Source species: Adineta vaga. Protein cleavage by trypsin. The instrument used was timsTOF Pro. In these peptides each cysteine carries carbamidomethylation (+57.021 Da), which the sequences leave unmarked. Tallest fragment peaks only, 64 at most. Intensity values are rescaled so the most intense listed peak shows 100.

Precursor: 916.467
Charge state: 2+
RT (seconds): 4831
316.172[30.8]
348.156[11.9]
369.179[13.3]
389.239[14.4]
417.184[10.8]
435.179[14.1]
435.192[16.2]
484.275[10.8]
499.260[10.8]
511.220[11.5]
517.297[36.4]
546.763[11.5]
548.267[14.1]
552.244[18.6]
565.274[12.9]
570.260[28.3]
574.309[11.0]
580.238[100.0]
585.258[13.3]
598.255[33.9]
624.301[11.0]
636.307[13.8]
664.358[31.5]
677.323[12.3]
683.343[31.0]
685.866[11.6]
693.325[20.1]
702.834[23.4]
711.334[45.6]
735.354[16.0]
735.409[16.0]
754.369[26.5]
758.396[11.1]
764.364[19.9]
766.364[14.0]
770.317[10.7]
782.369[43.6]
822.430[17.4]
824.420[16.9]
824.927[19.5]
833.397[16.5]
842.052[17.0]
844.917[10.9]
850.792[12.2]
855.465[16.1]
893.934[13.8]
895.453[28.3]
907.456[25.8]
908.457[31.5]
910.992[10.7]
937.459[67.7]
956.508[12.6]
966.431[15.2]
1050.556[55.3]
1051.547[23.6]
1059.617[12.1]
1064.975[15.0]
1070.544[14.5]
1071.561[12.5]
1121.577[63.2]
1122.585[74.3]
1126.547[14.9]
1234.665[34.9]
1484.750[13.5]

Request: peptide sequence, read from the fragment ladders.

The precursor at m/z 916.467 with charge 2+ has a neutral mass of 1830.919 Da.

The y-ion series, read from the C-terminus, with a start of 19.018 (water plus a proton):
y(n) 389.239: +370.221 = unidentified residues
y(n) 517.297: +128.058 = Q
y(n) 664.358: +147.061 = F
y(n) 735.409: +71.051 = A
y(n) 822.430: +87.021 = S
y(n) 937.459: +115.029 = D
y(n) 1050.556: +113.097 = L/I
y(n) 1121.577: +71.021 = A
y(n) 1234.665: +113.088 = L/I
y(n) 1484.750: +250.085 = a gap consistent with S + Y
From the last y ion to the whole peptide (MH+): 347.18 = unidentified residues

The b series is read from the N-terminus and starts from a proton (1.007):
b(n) 348.156: +347.149 = unidentified residues
b(n) 435.192: +87.036 = S
b(n) 598.255: +163.063 = Y
b(n) 711.334: +113.079 = L/I
b(n) 782.369: +71.035 = A
b(n) 895.453: +113.084 = L/I

From these steps alone: <347.149>SYLALDSAFQ<370.221>. L stands for leucine or isoleucine, which have the same mass.

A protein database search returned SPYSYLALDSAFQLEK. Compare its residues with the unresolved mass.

SPY weighs 347.148, for the gap of 347.149.
LEK weighs 370.222, for the gap of 370.221.
Whole peptide: calculated 1830.904 Da, measured 1830.919.

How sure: 99%
Labelled peaks: 348.156 = b3, 389.239 = y3, 417.184 = b4-H2O, 435.192 = b4, 511.220 = internal-PYSY, 517.297 = y4, 580.238 = b5-H2O, 598.255 = b5, 624.301 = internal-PYSYL, 664.358 = y5, 683.343 = a6, 693.325 = b6-H2O, 711.334 = b6, 735.409 = y6, 764.364 = b7-H2O, 782.369 = b7, 822.430 = y7, 824.420 = y14^2, 824.927 = y14^2+i, 895.453 = b8, 907.456 = precursor-H2O^2, 937.459 = y8, 1050.556 = y9, 1121.577 = y10, 1122.585 = y10+i, 1234.665 = y11, 1484.750 = y13